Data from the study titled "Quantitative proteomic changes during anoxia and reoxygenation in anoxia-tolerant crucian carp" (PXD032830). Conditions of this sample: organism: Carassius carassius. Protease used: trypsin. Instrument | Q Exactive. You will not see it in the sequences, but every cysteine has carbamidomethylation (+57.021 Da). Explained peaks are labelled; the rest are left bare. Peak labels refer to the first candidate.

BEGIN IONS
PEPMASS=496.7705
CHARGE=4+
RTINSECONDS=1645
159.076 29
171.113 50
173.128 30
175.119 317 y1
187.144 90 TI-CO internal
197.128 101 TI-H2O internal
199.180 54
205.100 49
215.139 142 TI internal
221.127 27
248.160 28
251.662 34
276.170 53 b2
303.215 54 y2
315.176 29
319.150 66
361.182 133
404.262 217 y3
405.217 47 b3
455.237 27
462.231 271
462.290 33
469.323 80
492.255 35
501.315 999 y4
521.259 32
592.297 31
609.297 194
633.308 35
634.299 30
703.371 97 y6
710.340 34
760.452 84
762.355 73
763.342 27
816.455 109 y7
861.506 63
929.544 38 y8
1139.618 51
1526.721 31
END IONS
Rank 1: FKEINNAHTILSDPTKR
How sure: very high, 99%
Monoisotopic mass: 1983.0538 Da | Precursor error: -0.4 ppm | Matched intensity: 58% | Bonds covered: 9 of 16 | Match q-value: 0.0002 | Neutral mass: 1983.053 Da